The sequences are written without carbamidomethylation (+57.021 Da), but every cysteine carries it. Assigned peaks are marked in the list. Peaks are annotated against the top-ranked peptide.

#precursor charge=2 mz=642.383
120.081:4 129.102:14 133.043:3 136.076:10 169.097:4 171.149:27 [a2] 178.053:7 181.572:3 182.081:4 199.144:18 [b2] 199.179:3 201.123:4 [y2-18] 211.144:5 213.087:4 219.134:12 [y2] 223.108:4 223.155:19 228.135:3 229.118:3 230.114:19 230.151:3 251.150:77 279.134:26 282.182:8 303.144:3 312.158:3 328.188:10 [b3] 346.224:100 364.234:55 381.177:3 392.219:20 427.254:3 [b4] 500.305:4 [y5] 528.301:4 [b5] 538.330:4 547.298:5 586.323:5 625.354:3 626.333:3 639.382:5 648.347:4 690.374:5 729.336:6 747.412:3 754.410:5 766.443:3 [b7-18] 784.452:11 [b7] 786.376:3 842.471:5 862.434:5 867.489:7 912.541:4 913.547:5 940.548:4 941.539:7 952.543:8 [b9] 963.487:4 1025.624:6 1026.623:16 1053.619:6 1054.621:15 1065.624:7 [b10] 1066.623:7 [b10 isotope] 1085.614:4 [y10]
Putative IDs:
- VVEVTKQPAIIS [99%]
Modified residues: none
Elemental formula: C58H102N14O18
Calculated mass: 1282.7497 Da
Intensity explained: 18%
Bond coverage: 7 of 11
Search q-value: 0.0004
Source protein: ATP-dependent RNA helicase A (DHX9, Q08211)
Position in protein: 1111-1122
Organism: Homo sapiens
Observed mass: 1282.751 Da
Specificity: one end was not made by the enzyme

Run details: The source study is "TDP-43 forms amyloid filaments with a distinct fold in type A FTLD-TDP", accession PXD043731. Sample species: Homo sapiens. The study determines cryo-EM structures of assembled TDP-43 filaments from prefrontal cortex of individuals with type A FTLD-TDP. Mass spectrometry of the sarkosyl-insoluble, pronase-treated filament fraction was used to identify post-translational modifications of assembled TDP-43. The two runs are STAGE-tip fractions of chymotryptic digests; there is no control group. Proteins were digested with chymotrypsin. Data were collected with HCD fragmentation on Orbitrap Eclipse.